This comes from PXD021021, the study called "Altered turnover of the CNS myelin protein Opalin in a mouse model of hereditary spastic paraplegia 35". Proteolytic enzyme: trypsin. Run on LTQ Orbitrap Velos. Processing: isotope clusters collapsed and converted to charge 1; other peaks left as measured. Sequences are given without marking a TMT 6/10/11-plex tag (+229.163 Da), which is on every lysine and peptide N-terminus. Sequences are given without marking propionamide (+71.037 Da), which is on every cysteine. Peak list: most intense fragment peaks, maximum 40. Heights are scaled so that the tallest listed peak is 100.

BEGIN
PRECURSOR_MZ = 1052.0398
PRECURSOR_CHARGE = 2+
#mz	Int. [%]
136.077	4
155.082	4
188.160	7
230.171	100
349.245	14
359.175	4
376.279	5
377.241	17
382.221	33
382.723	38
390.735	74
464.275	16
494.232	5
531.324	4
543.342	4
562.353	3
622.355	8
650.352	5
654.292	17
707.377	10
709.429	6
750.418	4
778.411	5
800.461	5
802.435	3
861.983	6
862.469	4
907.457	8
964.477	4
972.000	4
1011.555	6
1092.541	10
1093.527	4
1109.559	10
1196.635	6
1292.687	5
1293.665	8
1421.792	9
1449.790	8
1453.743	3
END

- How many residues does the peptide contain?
  16 residues.

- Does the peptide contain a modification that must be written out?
  No, there is none to report.

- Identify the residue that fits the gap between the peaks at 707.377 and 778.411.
  The match is alanine (A): gap 71.034, residue mass 71.037.

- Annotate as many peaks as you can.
  136.077 -> imm Y; 230.171 -> whole tag; 349.245 -> a1; 359.175 -> int(PGFG); 377.241 -> b1; 464.275 -> b2; 622.355 -> a3; 650.352 -> b3; 654.292 -> y7; 707.377 -> b4; 750.418 -> a5; 778.411 -> b5; 802.435 -> b11++; 907.457 -> b6; 964.477 -> b7; 1011.555 -> y8; 1092.541 -> b8; 1196.635 -> y10; 1449.790 -> b9; 1453.743 -> y13

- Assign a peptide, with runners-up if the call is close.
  {"FSWGAEGQKPGFGYGG": "99%"}

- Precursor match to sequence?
  The m/z should be 1052.0386 in theory, so the error is +1.1 ppm.

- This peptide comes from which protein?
  Isoform 4 of Myelin basic protein (Mbp, P04370-4), residues 138 to 153 (other genes whose proteins hold it: 1).

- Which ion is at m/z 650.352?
  It is b3 at m/z 650.352: the first 3 residues (FSW), charge 1+.

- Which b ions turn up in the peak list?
  b1, b2, b3, b4, b5, b6, b7, b8, b9 and b11.